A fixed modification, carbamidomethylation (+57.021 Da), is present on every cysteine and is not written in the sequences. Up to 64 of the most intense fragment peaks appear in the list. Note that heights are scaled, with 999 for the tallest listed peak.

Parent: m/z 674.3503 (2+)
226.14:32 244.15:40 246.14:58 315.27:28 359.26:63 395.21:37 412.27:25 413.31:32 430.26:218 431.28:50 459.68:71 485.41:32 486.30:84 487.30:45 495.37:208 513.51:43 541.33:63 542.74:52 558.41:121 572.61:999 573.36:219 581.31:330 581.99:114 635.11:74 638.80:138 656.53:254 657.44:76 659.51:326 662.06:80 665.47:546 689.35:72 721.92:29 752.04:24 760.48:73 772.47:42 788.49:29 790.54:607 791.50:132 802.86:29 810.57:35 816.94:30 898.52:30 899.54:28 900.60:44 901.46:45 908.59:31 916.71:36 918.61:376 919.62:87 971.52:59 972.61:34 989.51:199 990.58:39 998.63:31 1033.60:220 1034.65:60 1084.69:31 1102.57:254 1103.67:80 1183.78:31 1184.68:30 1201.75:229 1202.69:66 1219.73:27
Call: ADQDKMTQALVK
Probability: 0.99
Modified residues: none | Formula: C56H98N16O20S | Calculated mass: 1346.6864 Da | Precursor mass error: -0.3 ppm | Intensity explained: 77% | Bonds covered: 9 of 11 | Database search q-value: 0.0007 | Source protein: Elongation factor G (fusA, A6QEJ9) | Residues: 418-429 | Species: Staphylococcus aureus | Precursor neutral mass: 1346.686 Da | Residues whose order the peaks leave open: T7-A9
Ion assignments:
246.14,y2
315.27,b3
359.26,y3
412.27,b4-H2O
430.26,b4
431.28,b4 M+1
486.30,b9-H2O++
495.37,b9++
541.33,b5-NH3
558.41,y5 or b5
572.61,y10-H2O++
581.31,y10++
638.80,y11++
659.51,y6
665.47,precursor-H2O++
689.35,b6
790.54,y7
791.50,y7 M+1
901.46,b8-NH3
918.61,y8
919.62,y8 M+1
971.52,b9-H2O
989.51,b9
990.58,b9 M+1
1033.60,y9
1034.65,y9 M+1
1084.69,b10-H2O
1102.57,b10
1103.67,b10 M+1
1183.78,b11-H2O
1201.75,b11
1202.69,b11 M+1

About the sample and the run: The sample under study is from Staphylococcus aureus subsp. aureus str. Newman. Sample conditions: strain: Newman; material: cells; medium: chemically defined medium without methionine; treatment: methionine addition after methionine deprivation; dose: 10 mM methionine. Proteins were digested with trypsin. The fragment scans are low resolution (about ±0.5 m/z).